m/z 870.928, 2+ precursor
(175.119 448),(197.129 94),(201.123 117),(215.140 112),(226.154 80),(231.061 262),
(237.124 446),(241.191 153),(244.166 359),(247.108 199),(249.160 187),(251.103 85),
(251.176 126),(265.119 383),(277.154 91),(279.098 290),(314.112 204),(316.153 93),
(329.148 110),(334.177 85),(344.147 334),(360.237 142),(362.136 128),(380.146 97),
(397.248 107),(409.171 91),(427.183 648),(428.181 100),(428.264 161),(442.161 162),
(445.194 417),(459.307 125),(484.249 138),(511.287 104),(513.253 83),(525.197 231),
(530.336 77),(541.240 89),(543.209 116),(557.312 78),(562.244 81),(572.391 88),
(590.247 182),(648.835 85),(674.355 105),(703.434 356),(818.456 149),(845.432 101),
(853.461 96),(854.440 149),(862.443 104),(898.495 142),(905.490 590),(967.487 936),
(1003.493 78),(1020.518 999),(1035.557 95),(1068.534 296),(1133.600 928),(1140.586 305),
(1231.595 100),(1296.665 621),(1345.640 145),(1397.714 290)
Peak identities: 175.119 is y_1 | 360.237 is y_2 | 459.307 is y_3 | 572.391 is y_4 | 703.434 is y_5 | 818.456 is y_6 | 905.490 is y_7 | 1020.518 is y_8 | 1133.600 is y_9 | 1296.665 is y_10 | 648.835 is y_10^2+ | 1397.714 is y_11 | 231.061 is b_2 | 344.147 is b_3 | 445.194 is b_4 | 1003.493 is y_8-NH3 | 427.183 is b_4-H2O | 590.247 is b_5-H2O | 316.153 is a_3 | 197.129 is int(LT-H2O) | 215.140 is int(LT) | 237.124 is int(TY-CO) | 247.108 is int(TY-H2O) | 249.160 is int(YL-CO) | 265.119 is int(TY) | 277.154 is int(YL)
Best candidate: DDLTYLDSDMLVK[+57.0215]R
Match probability: 90%
PTMs: carbamidomethylation on K13
Calculated mass: 1739.8400 Da
Backbone bonds with an ion: 12 of 13
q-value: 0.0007
Observed mass: 1739.841 Da
Stretches of unproven order: none

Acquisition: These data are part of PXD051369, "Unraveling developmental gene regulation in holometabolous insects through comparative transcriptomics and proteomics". This sample is of Bombyx mori origin. Experimental condition: material: whole animal; time: pupa, day 3 post-pupation; stage: pupa. Protease: trypsin. For these measurements the instrument was Orbitrap Exploris 480 and fragmentation was done by HCD.